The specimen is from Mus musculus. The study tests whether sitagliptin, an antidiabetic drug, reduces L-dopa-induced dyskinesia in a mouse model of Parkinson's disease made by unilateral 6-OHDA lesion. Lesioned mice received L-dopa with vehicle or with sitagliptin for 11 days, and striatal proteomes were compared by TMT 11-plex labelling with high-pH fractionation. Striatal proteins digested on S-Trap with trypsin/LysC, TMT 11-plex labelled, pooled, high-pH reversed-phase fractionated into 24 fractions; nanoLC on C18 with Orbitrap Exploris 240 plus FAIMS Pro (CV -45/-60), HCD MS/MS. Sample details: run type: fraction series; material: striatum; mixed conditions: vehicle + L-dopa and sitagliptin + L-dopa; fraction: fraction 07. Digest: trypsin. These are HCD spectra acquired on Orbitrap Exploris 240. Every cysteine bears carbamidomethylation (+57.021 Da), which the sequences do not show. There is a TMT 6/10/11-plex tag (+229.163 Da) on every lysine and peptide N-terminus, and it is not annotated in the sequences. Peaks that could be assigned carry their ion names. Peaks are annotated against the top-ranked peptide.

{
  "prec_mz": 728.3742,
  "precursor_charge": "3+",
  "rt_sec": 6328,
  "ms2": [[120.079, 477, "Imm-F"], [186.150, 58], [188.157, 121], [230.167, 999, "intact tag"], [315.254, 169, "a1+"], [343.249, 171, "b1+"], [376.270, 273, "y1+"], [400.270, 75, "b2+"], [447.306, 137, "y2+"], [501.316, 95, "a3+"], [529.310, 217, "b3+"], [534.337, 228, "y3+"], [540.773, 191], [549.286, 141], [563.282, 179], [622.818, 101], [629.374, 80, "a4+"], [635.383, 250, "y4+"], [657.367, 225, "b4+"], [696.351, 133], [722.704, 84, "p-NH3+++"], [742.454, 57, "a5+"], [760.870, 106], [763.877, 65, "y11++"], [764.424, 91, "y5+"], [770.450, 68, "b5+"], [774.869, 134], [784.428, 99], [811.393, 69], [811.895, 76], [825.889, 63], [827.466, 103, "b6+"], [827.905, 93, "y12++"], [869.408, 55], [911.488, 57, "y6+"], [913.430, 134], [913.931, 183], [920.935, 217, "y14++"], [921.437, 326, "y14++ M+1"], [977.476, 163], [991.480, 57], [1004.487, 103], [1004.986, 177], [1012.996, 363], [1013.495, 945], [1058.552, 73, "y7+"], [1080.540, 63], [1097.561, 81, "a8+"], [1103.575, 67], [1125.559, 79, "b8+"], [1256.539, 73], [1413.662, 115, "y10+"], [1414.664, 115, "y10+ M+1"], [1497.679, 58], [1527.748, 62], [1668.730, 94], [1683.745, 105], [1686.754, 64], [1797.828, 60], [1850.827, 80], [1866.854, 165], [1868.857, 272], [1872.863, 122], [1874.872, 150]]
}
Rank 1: LGEQLGFEFFETSAK, carrying a sodium ion in place of a proton (+21.982 Da) at an undetermined site (probable, 90%)
From protein: Ras-related protein Rab-3C (Rab3c, P62823); Neutral mass: 2182.101 Da